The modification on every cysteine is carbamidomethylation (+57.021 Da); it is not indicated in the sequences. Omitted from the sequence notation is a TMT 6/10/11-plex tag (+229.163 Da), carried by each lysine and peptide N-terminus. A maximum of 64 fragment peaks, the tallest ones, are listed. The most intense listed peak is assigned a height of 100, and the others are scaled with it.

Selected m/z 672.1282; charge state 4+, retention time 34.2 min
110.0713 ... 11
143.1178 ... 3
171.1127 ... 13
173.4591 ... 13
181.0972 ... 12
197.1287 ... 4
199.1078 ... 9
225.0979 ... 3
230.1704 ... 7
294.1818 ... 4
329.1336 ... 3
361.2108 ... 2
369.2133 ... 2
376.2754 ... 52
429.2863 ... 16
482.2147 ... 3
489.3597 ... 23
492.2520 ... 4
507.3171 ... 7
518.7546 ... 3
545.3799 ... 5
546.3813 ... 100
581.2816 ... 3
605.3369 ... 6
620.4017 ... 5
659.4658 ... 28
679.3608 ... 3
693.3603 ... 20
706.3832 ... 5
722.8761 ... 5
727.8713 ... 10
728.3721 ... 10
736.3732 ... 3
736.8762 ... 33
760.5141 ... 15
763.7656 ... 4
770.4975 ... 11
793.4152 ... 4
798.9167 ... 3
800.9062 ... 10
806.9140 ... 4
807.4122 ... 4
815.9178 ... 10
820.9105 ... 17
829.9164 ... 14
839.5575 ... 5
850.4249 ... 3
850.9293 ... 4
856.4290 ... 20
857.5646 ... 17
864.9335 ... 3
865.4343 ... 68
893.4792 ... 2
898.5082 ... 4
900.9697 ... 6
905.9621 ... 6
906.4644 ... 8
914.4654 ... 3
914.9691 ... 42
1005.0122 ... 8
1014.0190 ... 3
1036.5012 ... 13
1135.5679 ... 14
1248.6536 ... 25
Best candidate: MMITSQDVLHSWAVPTLGLK (prob. 99%)
Modifications: only the fixed ones
Monoisotopic mass: 2684.4799 Da
Explained intensity: 84%
Order not fixed by the main ion series: Q6-D7
Annotation:
y3 546.3813
b13^2 865.4343
y1 376.2754
b14^2 914.9691
b11^2 736.8762
y4 659.4658
b9 1248.6536
y2 489.3597
b10^2 693.3603
b13-H2O^2 856.4290
b12-H2O^2 820.9105
y6 857.5646
y6^2 429.2863
y5 760.5141
b12^2 829.9164
b8 1135.5679
b7 1036.5012
int AV 171.1127
int PT-H2O 181.0972
immonium H 110.0713
b11-H2O^2+i 728.3721
b11-H2O^2 727.8713
int PT 199.1078
b14-H2O^2+i 906.4644
b16-H2O^2 1005.0122
cleaved tag 230.1704
b3 605.3369
b14-H2O^2 905.9621
b4 706.3832
y6-H2O 839.5575
b2 492.2520
int VP 197.1287
b5 793.4152
int AV-CO 143.1178
int HSWA 482.2147
int HS 225.0979
b16^2 1014.0190
b1 361.2108
int AVPT 369.2133

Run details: Biological source: Homo sapiens. Sample conditions: material: sperm from semen; clinical group: normal. The digestion used trypsin. Which instrument and fragmentation? Orbitrap Fusion and HCD.